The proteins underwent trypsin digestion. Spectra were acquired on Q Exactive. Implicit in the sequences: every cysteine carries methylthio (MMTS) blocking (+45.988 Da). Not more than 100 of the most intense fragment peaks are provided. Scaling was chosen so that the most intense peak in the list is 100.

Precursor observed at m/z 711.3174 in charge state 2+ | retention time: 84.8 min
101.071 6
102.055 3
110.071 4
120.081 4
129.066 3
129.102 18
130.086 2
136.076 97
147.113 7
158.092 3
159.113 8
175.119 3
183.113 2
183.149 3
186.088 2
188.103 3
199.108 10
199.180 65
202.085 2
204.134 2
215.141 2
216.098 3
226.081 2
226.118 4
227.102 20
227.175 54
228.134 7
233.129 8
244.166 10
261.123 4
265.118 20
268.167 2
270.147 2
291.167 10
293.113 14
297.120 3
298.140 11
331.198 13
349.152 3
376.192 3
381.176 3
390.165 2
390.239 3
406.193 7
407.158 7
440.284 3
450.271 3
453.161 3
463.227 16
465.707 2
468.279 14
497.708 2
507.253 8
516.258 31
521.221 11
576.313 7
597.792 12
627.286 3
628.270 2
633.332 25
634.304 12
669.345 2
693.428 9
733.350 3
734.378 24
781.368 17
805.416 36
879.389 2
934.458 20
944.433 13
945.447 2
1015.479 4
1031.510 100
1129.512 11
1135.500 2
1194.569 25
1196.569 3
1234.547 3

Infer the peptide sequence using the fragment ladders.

For the precursor at m/z 711.3174 in charge state 2+, the neutral mass is 1420.620 Da.

Beginning at water plus a proton (19.018), read the y ions from the C-terminus:
y1 147.113: +128.095 = K
y2 204.134: +57.021 = G
y3 291.167: +87.033 = S
y4 406.193: +115.026 = D
y5 521.221: +115.028 = D
y6 634.304: +113.083 = L/I
y7 781.368: +147.064 = F
y8 944.433: +163.065 = Y
y9 1015.479: +71.046 = A
y10 1129.512: +114.033 = N
Last y -> MH+ (whole peptide): 292.12 = possibly E + Y

Here is the b series, read from the N-terminus and starting from a proton (1.007):
b2 293.113: +292.106 = possibly E + Y
b3 407.158: +114.045 = N

What the steps support is <gap 292.106>NAYFLDDSGK; they leave the rest open. Mass does not tell L from I, so L stands for either.

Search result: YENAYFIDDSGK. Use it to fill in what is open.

292.106: YE, 292.106 by calculation
The whole peptide comes to 1420.615 Da, against 1420.620 measured.

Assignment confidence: very high, 99%
Explained peaks:
147.11 → y1 +K
204.13 → y2 +G
291.17 → y3 +S
406.19 → y4 +D
521.22 → y5 +D
634.30 → y6 +I
781.37 → y7 +F
944.43 → y8 +Y
1015.48 → y9 +A
1129.51 → y10 +N
293.11 → b2 +YE
407.16 → b3 +N
129.10 → y1-H2O
130.09 → y1-NH3
265.12 → a2
349.15 → internal-NAY
102.06 → imm E
120.08 → imm F
136.08 → imm Y
Probable second peptide in the scan: LIYPEATGISSNR, 2+, precursor 710.87. Ions: y1 175.12, b2 227.18, y3 376.19, b3 390.24, y4 463.23, y5 576.31, y6 633.33, y7 734.38, y8 805.42, y9 934.46, y10 1031.51, y11 1194.57